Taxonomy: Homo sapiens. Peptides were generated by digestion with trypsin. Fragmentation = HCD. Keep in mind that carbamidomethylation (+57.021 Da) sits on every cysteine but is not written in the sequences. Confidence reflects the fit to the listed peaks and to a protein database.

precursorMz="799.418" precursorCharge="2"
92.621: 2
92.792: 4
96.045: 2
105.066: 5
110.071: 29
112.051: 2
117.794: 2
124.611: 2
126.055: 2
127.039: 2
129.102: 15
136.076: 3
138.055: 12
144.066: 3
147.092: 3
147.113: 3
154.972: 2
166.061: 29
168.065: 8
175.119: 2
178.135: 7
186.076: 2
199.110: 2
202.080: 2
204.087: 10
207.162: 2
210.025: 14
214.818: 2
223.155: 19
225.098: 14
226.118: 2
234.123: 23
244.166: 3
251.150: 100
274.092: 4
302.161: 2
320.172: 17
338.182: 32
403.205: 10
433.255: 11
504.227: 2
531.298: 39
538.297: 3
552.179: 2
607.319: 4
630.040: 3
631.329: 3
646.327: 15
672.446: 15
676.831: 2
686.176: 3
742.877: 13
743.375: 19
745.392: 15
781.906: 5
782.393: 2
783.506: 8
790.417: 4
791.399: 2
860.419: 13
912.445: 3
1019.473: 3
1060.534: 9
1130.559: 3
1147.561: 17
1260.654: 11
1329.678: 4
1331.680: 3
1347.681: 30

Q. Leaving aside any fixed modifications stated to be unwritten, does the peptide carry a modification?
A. Yes, it has deamidation on N10.

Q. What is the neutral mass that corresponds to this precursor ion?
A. 1596.821 Da, which is the difference m/z − 1.00728 multiplied by 2.

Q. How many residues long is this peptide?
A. It has 15 residues.

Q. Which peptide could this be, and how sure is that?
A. LHSISSIDVN[+0.9840]GGNRK
Confidence: 0.99
Alternatives: -

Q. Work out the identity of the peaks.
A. 110.071 H immonium | 129.102 y1-H2O | 147.113 y1 | 223.155 a2 | 225.098 internal-HS | 251.150 b2 | 320.172 b3-H2O | 338.182 b3 | 433.255 b4-H2O | 531.298 y5 | 538.297 b5 | 607.319 b6-H2O | 646.327 y6 | 742.877 y14++ | 743.375 y14++ isotope | 745.392 y7 | 790.417 precursor-H2O++ | 860.419 y8 | 1060.534 y10 | 1147.561 y11 | 1260.654 y12 | 1329.678 y13-H2O | 1347.681 y13

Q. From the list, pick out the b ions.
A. b2, b3 and b5.